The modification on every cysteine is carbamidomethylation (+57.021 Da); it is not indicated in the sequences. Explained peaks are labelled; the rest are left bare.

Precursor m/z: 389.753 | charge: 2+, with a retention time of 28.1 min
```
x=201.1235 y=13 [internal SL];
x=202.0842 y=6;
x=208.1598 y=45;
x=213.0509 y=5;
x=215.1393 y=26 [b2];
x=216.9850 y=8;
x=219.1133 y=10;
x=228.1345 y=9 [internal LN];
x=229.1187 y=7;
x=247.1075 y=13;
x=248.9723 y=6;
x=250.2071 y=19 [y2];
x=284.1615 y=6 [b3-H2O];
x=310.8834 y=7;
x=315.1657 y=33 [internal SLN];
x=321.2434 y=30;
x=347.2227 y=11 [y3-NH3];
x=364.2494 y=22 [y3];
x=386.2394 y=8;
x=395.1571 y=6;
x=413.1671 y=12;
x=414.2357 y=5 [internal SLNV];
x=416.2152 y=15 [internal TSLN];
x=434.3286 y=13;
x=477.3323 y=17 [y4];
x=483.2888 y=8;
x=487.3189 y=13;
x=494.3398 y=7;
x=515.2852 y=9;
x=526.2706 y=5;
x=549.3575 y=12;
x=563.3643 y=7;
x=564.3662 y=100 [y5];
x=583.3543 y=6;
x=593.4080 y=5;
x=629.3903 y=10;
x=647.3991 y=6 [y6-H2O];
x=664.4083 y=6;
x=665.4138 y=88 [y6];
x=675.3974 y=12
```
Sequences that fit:
- LTSLNVK(+4), probability 99%
Modified residues: a SILAC label on K7 | Observed mass: 777.491 Da | Order not fixed by the main ion series: V6-K7

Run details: Sample source (organism): Homo sapiens. Conditions of this sample: strain: Jurkat (CD22BBz CAR clone) co-incubated with NALM6; material: cells; time: 15 min co-incubation; extract: phosphopeptides (TiO2 and Fe-NTA enrichment); fraction: high pH fraction 6. Digestion enzyme: trypsin. Instrument: Q Exactive HF-X, HCD.